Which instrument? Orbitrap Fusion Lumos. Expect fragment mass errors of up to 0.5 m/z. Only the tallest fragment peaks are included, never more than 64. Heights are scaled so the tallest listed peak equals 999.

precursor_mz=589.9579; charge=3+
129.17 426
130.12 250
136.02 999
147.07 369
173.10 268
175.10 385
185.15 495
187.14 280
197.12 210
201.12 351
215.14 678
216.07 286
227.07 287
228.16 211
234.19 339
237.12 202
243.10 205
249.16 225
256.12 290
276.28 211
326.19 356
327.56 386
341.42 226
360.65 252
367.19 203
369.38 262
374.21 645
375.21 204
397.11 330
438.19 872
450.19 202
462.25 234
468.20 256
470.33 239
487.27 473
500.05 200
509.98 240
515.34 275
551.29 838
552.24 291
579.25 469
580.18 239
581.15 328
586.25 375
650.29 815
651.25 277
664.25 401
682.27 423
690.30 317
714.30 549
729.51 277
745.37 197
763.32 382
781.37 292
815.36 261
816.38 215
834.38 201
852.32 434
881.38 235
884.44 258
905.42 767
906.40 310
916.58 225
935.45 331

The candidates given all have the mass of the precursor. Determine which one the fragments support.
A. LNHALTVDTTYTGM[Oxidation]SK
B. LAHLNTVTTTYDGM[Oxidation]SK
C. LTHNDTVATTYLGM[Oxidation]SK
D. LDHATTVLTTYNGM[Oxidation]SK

Answer: C
Counting the matched b and y ions gives 7 for A, 7 for B, 14 for C and 8 for D.

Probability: 0.99
Fragment matches:
y1: 147.07
y2: 234.19
y4: 438.19
y5: 551.29
y5 2+: 276.28
y6: 714.30
y7: 815.36
b2: 215.14
b5: 581.15
b6: 682.27
b7: 781.37
b8: 852.32
b2-H2O: 197.12
b6-H2O: 664.25
b7-H2O: 763.32
b8-H2O: 834.38
b9-H2O 2+: 468.20
a2: 187.14
Y immonium: 136.02
y5 isotope: 552.24